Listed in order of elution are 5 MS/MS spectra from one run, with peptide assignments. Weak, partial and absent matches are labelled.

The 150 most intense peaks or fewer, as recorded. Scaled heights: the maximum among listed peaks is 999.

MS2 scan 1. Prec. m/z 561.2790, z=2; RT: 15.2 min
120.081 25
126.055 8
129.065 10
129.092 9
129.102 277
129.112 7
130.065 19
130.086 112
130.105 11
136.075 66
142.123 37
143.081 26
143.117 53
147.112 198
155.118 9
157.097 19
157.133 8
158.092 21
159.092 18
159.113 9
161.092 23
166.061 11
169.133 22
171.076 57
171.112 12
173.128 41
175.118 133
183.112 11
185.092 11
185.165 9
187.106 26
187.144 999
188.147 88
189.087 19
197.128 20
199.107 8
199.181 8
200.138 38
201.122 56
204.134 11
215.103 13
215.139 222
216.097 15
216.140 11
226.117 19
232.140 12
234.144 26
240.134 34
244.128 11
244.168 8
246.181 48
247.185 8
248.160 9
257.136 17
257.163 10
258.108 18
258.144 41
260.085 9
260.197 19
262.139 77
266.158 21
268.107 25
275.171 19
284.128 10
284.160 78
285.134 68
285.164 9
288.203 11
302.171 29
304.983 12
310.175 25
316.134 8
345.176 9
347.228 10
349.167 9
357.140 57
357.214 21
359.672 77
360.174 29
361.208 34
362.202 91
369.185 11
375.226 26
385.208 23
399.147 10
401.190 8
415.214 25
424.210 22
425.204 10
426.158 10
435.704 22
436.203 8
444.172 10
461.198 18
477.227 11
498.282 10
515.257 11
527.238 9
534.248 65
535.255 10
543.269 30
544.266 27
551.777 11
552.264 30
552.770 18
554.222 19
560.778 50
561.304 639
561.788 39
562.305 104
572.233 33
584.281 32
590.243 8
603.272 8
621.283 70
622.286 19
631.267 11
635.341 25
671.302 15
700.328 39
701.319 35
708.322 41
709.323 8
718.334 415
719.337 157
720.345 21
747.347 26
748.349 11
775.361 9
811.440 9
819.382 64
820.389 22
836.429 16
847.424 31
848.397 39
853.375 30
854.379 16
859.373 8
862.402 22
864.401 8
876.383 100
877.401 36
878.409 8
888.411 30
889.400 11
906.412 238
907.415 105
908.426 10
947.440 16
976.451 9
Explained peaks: 129.102 -> y1-H2O, 130.086 -> y1-NH3, 147.112 -> y1, 157.097 -> PS-CO internal, 161.092 -> ST-CO internal, 171.076 -> ST-H2O internal, 171.112 -> TP-CO internal, 173.128 -> LS-CO internal, 183.112 -> LS-H2O internal, 185.092 -> PS internal, 187.144 -> a2, 188.147 -> a2 13C, 189.087 -> ST internal, 197.128 -> b2-H2O, 199.107 -> TP internal, 201.122 -> LS internal, 215.139 -> b2, 216.097 -> SQ internal, 216.140 -> b2 13C, 258.144 -> y2-NH3, 260.085 -> SGD internal, 275.171 -> y2, 284.160 -> b3-H2O, 285.164 -> b3-H2O 13C, 302.171 -> b3, 345.176 -> y3-NH3, 357.140 -> PSGD internal, 359.672 -> y7++, 360.174 -> y7++ 13C, 362.202 -> y3, 385.208 -> b4-H2O, 401.190 -> y8-H2O++, 444.172 -> PSGDS internal, 477.227 -> y4, 534.248 -> y5, 535.255 -> y5 13C, 551.777 -> p-H2O++, 552.264 -> p-NH3++, 552.770 -> p-NH3++ 13C, 560.778 -> p++, 572.233 -> PSGDSQ internal, 603.272 -> y6-H2O, 621.283 -> y6, 622.286 -> y6 13C, 700.328 -> y7-H2O, 718.334 -> y7, 719.337 -> y7 13C, 720.345 -> y7 13C2, 819.382 -> y8, 820.389 -> y8 13C, 888.411 -> y9-H2O, 906.412 -> y9, 907.415 -> y9 13C, 908.426 -> y9 13C2
Candidates:
- TLSTPSGDSQK via the M+1 peak | firm, 99%
Modifications: none
Monoisotopic mass: 1119.5408 Da
Bonds covered: 9 of 10

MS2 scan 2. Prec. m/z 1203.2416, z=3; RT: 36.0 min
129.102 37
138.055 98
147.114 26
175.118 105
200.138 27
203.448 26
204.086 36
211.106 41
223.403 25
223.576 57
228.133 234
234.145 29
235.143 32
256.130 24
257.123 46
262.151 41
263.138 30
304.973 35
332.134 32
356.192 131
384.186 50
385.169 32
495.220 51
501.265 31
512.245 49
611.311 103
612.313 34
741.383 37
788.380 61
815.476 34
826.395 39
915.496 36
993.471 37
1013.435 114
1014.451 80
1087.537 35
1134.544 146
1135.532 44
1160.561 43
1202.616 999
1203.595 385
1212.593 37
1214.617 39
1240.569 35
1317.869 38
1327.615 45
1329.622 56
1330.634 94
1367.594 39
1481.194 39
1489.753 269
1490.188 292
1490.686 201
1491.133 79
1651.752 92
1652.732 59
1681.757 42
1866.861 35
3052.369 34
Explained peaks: 129.102 -> y1-H2O, 147.114 -> y1, 200.138 -> a2, 211.106 -> b2-NH3, 228.133 -> b2, 234.145 -> y2, 256.130 -> PSA internal, 356.192 -> b3, 512.245 -> b5-H2O, 611.311 -> b6-H2O, 612.313 -> b6-H2O 13C, 826.395 -> y15++, 1160.561 -> b22-NH3++, 1212.593 -> b23++, 1367.594 -> y13, 1481.194 -> y28-NH3++, 1651.752 -> y15, 1681.757 -> y32-NH3++
Candidates:
- VQQSSVPSASTSEKPVLDDQRPSASC(+57.02)SQSSLESK via the M+1 peak | tentative, 45%
- VQQSSVPSASTSEKPVLDDQ(+0.98)RPSASC(+57.02)SQSSLESK | speculative, 5%
The extra dalton could be deamidation or an isotope peak.

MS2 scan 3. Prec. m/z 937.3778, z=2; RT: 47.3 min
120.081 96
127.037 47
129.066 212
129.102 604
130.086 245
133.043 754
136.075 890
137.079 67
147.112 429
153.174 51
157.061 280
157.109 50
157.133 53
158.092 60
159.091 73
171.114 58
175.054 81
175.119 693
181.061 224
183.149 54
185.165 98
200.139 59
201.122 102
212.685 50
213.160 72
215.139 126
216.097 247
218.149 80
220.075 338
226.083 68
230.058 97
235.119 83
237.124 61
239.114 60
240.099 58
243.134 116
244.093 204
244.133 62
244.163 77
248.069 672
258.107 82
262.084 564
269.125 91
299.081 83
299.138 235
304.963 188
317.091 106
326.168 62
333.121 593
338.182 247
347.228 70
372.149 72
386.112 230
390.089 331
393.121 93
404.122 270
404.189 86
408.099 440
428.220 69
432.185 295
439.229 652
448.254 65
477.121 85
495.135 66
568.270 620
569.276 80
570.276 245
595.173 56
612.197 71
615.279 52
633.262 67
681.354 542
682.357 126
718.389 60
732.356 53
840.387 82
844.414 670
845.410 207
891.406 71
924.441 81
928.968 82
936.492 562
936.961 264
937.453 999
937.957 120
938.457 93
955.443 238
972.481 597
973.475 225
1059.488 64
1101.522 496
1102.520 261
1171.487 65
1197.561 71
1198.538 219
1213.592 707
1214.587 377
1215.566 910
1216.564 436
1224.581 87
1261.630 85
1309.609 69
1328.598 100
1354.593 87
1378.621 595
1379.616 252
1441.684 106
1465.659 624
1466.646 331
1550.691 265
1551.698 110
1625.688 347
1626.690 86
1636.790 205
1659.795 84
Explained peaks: 133.043 -> a1, 136.075 -> Y immonium, 137.079 -> Y immonium 13C, 157.109 -> y1-H2O, 158.092 -> y1-NH3, 175.119 -> y1, 215.139 -> LE-CO internal, 216.097 -> NE-CO internal, 220.075 -> a2, 226.083 -> NE-H2O internal, 230.058 -> b2-H2O, 240.099 -> EQ-H2O internal, 243.134 -> LE internal, 244.093 -> NE internal, 248.069 -> b2, 258.107 -> EQ internal, 338.182 -> y2, 372.149 -> NEQ internal, 390.089 -> b3-H2O, 408.099 -> b3, 439.229 -> y3, 477.121 -> b4-H2O, 495.135 -> b4, 568.270 -> y4, 569.276 -> y4 13C, 681.354 -> y5, 682.357 -> y5 13C, 844.414 -> y6, 955.443 -> y7-NH3, 972.481 -> y7, 1101.522 -> y8, 1102.520 -> y8 13C, 1197.561 -> y9-H2O, 1198.538 -> y9-NH3, 1215.566 -> y9, 1216.564 -> y9 13C, 1378.621 -> y10, 1379.616 -> y10 13C, 1465.659 -> y11, 1625.688 -> y12, 1626.690 -> y12 13C
Candidates:
- C(+57.02)SC(+57.02)SYNEQYLETYR via the M+1 peak | firm, 99%
Modifications: carbamidomethylation on C1 and carbamidomethylation on C3
Monoisotopic mass: 1871.7454 Da
Bonds covered: 12 of 13

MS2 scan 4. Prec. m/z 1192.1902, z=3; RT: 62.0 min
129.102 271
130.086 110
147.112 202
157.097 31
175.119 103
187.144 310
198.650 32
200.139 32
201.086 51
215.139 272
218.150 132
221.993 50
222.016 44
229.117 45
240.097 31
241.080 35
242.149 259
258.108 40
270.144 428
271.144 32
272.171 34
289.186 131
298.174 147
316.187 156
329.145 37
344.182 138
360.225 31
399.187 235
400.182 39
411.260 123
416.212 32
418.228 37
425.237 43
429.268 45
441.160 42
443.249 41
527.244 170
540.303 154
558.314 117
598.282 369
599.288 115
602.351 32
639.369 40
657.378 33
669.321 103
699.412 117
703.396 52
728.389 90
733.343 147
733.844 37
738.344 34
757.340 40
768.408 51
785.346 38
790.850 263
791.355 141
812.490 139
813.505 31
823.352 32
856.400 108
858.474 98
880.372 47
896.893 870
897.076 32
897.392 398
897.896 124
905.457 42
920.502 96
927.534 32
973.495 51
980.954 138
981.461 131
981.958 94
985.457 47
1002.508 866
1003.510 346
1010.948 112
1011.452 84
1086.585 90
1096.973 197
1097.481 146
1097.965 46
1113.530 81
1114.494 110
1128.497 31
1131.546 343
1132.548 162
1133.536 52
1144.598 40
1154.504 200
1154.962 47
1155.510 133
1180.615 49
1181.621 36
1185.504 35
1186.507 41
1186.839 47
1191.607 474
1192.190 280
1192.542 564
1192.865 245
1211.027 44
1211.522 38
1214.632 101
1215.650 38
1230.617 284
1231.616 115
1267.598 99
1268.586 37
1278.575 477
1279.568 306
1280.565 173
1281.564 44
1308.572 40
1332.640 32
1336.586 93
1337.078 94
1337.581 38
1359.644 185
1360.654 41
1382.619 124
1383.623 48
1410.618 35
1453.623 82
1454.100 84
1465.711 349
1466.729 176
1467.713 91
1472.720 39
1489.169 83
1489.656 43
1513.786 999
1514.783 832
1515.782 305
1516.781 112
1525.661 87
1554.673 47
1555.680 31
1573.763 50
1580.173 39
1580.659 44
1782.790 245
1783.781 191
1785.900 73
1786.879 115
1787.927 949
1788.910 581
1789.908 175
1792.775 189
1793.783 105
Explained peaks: nothing assigned
Candidates: no reliable match

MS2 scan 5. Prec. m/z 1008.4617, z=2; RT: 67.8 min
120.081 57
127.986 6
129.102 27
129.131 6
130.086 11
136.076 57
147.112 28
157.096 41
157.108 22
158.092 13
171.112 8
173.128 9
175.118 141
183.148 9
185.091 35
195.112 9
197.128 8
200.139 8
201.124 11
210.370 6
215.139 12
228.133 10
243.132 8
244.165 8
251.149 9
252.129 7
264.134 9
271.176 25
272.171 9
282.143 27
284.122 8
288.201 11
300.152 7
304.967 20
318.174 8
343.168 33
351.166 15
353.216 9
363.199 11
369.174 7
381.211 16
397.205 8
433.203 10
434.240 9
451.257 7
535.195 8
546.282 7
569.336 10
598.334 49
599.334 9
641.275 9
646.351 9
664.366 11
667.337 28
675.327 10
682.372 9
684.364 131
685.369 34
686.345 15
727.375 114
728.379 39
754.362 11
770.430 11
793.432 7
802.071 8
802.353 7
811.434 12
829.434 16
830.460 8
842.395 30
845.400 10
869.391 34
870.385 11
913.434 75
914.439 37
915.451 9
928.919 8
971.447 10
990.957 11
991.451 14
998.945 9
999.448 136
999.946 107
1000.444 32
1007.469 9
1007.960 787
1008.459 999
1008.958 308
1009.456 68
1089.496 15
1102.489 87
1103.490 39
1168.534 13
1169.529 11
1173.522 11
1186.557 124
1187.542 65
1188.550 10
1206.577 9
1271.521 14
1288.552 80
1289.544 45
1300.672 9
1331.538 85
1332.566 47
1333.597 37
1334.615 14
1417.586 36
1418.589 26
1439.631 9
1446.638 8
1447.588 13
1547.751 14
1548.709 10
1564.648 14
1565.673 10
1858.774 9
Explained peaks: 120.081 -> F immonium, 136.076 -> Y immonium, 157.108 -> y1-H2O, 158.092 -> y1-NH3, 175.118 -> y1, 215.139 -> EI-CO internal, 243.132 -> EI internal, 271.176 -> y2-NH3, 282.143 -> GEI-H2O internal, 288.201 -> y2, 300.152 -> GEI internal, 343.168 -> b3, 434.240 -> y3-NH3, 451.257 -> y3, 569.336 -> b5, 598.334 -> y4, 599.334 -> y4 13C, 667.337 -> b6-NH3, 684.364 -> b6, 685.369 -> b6 13C, 727.375 -> y5, 728.379 -> y5 13C, 842.395 -> y6, 913.434 -> b8, 914.439 -> b8 13C, 971.447 -> y7, 998.945 -> p-H2O++, 999.448 -> p-NH3++, 999.946 -> p-NH3++ 13C, 1000.444 -> p-NH3++ 13C2, 1007.960 -> p++, 1008.459 -> p++ 13C, 1008.958 -> p++ 13C2, 1009.456 -> p++ 13C3, 1102.489 -> y8, 1103.490 -> y8 13C, 1173.522 -> b10, 1271.521 -> b11-NH3, 1288.552 -> b11, 1331.538 -> y10, 1417.586 -> b12, 1418.589 -> b12 13C, 1564.648 -> b13, 1858.774 -> y15
Candidates:
- RGEIIDNDMEDEFYLR via the M+1 peak | firm, 99%
Modifications: none
Monoisotopic mass: 2013.9102 Da
Bonds covered: 12 of 15

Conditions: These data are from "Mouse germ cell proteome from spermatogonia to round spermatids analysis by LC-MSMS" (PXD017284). Material from Mus musculus was analysed. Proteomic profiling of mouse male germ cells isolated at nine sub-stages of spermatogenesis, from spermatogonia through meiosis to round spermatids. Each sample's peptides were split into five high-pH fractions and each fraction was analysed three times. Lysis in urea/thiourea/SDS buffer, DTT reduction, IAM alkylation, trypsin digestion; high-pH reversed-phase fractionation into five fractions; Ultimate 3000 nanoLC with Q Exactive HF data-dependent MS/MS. Sample details: material: male germ cells; time: round spermatids; fraction: fraction 1. Proteins were subjected to digestion with trypsin. Acquisition: HCD on Q Exactive HF.